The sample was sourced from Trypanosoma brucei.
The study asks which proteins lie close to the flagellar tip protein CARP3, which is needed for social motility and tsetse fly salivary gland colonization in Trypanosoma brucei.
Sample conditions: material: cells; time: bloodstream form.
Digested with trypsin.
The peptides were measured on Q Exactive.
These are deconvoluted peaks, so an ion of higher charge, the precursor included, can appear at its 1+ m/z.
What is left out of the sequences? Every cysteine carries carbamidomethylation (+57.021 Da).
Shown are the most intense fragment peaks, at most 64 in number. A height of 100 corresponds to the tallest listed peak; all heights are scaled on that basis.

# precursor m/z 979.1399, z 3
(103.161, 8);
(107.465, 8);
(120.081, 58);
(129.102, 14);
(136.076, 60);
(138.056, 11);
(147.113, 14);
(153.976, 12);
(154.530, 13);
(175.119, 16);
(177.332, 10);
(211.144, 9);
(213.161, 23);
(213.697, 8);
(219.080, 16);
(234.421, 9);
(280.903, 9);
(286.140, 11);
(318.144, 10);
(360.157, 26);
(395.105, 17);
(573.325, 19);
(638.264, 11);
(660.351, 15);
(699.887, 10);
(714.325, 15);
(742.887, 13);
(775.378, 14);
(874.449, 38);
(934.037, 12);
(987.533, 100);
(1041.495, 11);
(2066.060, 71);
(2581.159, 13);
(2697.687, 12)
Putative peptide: AM(+15.99)VNEAVYFFTNPFDSVIVDSPLSEK
Estimated confidence: 0.90
Other possibilities: n/a
Modifications: oxidation on M2; Elemental formula: C134H199N29O43S; Theoretical neutral mass: 2934.3997 Da; Error: -0.6 ppm; Share of listed intensity explained: 60%; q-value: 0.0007; Protein: Uncharacterized protein (Tb09.211.1290, Q38E26); Protein's organism: Trypanosoma brucei; Neutral mass: 2934.398 Da; Order not fixed by the main ion series: A1-M2, N4-V17, P22-E25
Ions assigned:
120.081: imm F
129.102: y1-H2O
136.076: imm Y
147.113: y1
211.144: internal-PL
213.161: internal-VI
219.080: b2
318.144: b3
360.157: internal-PFD
573.325: y5
660.351: y6
714.325: b7-NH3
775.378: y7
874.449: y8
987.533: y9